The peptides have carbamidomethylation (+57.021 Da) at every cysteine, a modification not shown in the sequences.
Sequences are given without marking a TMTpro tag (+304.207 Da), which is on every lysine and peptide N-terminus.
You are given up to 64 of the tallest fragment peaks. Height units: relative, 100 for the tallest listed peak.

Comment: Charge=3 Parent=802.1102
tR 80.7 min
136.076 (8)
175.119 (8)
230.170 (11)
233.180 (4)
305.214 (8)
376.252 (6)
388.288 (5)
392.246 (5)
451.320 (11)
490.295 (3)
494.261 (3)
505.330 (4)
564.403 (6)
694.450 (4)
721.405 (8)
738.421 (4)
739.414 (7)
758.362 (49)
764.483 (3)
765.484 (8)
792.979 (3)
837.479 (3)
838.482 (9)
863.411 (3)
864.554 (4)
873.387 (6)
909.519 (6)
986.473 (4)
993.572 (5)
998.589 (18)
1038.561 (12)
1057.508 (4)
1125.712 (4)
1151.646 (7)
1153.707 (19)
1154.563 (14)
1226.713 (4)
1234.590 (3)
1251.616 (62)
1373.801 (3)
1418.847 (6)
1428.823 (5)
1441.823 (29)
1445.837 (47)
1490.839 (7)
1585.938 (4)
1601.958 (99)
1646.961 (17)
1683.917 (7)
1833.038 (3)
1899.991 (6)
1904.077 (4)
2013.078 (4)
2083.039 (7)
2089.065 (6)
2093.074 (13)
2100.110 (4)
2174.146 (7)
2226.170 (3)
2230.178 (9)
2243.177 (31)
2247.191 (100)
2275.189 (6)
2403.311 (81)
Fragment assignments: 136.08 = imm. Y | 175.12 = y(1)+ | 305.21 = intact tag | 392.25 = b(1)+ | 494.26 = int. PPAID | 505.33 = b(2)+ | 721.41 = b(4)+ | 758.36 = y(5)+ | 873.39 = y(6)+ | 986.47 = y(7)+ | 1057.51 = y(8)+ | 1125.71 = a(5)+ | 1153.71 = b(5)+ | 1154.56 = y(9)+ | 1234.59 = y(10)-NH3+ | 1251.62 = y(10)+ | 1418.85 = b(8)+ | 1646.96 = b(10)+ | 1683.92 = y(11)+ | 1833.04 = b(11)+ | 1899.99 = y(13)+ | 1904.08 = b(12)+ | 2013.08 = y(14)+
Candidate: SLSEKPPAIDWAYYR (high)
Modified residues: only the fixed ones
Theoretical neutral mass: 2403.3084 Da
Precursor error: +0.2 ppm
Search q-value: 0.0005
Measured neutral mass: 2403.309 Da
Order not fixed by the main ion series: S3-E4

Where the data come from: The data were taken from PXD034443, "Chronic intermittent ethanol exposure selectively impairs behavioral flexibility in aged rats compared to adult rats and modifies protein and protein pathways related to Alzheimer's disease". The sample was taken from Rattus norvegicus. Recorded for this sample: material: hippocampus; time: young adult (8 weeks old at start); tmt mix: ethanol gavage and water gavage rats; fraction: 9. Cleavage enzyme: trypsin. Measurements were performed with Q Exactive HF as the instrument.